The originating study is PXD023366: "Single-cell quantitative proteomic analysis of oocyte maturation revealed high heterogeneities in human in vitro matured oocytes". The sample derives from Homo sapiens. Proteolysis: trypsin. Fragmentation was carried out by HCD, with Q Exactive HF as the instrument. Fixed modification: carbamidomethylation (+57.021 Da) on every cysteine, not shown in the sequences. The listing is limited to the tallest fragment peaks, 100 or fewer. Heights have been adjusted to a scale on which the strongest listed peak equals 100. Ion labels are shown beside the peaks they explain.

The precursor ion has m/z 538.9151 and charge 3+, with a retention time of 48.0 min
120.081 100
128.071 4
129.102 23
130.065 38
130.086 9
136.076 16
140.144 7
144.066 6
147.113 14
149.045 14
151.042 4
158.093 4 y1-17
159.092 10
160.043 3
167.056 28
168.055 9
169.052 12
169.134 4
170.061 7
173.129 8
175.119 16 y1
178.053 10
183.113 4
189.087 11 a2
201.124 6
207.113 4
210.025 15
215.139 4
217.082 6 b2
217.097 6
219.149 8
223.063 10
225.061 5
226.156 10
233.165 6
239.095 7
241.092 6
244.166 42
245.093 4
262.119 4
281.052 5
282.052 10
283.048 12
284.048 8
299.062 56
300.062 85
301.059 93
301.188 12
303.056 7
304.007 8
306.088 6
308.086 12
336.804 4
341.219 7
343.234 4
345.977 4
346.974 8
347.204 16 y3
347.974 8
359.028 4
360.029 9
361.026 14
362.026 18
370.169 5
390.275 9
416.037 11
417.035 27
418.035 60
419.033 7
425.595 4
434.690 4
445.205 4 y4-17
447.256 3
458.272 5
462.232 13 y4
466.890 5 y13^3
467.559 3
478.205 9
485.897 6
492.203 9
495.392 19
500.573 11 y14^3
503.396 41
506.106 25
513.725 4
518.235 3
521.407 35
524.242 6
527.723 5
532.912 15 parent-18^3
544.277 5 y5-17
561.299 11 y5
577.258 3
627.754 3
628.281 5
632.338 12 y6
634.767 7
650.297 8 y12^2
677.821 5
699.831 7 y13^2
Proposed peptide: DTVATQLSEAVDATR + a calcium ion in place of two protons (+37.947 Da) (site open) (prob. 40%)
Neutral mass: 1613.723 Da